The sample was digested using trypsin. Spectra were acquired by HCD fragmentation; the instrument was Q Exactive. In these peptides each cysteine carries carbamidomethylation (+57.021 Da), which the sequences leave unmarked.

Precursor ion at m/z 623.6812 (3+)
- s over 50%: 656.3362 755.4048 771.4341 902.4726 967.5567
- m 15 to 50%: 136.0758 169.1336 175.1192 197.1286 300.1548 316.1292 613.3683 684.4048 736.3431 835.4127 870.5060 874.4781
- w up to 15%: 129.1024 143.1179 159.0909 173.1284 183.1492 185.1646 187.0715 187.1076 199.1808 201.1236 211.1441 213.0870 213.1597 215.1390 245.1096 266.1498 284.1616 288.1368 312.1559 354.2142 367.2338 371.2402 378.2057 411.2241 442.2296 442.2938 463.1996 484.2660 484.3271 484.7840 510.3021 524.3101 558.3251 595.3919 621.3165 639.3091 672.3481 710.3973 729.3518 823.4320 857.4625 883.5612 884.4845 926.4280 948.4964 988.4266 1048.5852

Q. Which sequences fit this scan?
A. RGDIVDVFPVSAELPVR (confidence 99%)

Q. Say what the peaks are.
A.
y1	175.1192
y3	371.2402
y4	484.3271
y5	613.3683
y6	684.4048
y7	771.4341
y8	870.5060
y9	967.5567
b6	656.3362
b7	755.4048
b7(2+)	378.2057
b8	902.4726
y3-17	354.2142
b6-17	639.3091
a8	874.4781
int(PV-28)	169.1336
int(LP-28)	183.1492
int(IV-28)	185.1646
int(VS)	187.1076
int(PV)	197.1286
int(LP)	211.1441
int(IV)	213.1597
int(PVS-18)	266.1498
int(PVS)	284.1616
int(AELP)	411.2241

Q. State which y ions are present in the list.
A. y1, y3, y4, y5, y6, y7, y8 and y9.

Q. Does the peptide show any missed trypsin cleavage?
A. The peptide has 1, after R1.

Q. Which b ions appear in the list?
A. b6, b7 and b8.

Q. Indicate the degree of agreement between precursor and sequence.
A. m/z (calc) = 623.6791; error = +3.3 ppm.